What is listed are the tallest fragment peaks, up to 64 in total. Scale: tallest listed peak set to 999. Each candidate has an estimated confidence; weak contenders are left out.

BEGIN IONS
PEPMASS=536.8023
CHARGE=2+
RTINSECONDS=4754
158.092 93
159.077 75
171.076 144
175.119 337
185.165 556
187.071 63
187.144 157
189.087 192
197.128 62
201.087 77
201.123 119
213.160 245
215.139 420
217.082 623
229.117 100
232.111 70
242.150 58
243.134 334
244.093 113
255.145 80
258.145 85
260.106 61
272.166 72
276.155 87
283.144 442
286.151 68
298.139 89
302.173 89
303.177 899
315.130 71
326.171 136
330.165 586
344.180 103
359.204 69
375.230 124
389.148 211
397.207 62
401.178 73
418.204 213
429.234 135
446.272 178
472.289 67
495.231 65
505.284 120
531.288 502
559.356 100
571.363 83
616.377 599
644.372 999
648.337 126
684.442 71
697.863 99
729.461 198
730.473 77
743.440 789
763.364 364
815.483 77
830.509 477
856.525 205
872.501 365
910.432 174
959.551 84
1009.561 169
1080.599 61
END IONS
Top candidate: TDIVILDGAR (0.99)
Modified residues: none
Calculated monoisotopic mass: 1071.5924 Da
Error: -2.2 ppm
Explained intensity: 45%
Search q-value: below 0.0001
Protein: Beta-ketothiolase (bktB, Q5LWU3)
Position in protein: 2-11
Organism: Ruegeria pomeroyi
Measured neutral mass: 1071.590 Da
Assigned peaks: 158.092 y1-17, 175.119 y1, 189.087 a2, 201.123 int(DI-28), 217.082 b2, 229.117 int(DI), 244.093 int(DGA), 286.151 y3-17, 302.173 a3, 303.177 y3, 330.165 b3, 401.178 y4-17, 418.204 y4, 429.234 b4, 531.288 y5, 644.372 y6, 743.440 y7, 856.525 y8
Probably co-isolated: VLGGEAAHGMIVLSPR, charge 3, m/z 536.30; its peaks: 213.160 b2, 359.204 y3, 472.289 y4, 684.442 y6, 815.483 y7, 872.501 y8, 1009.561 y9, 1080.599 y10

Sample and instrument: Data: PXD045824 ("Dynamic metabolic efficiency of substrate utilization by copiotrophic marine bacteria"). Species in the dataset: Alteromonas macleodii and Ruegeria pomeroyi DSS-3. Conditions of this sample: strain: DSS-3; material: cells; medium: glucose + acetate. Proteolysis was carried out with trypsin. Run on Orbitrap Fusion.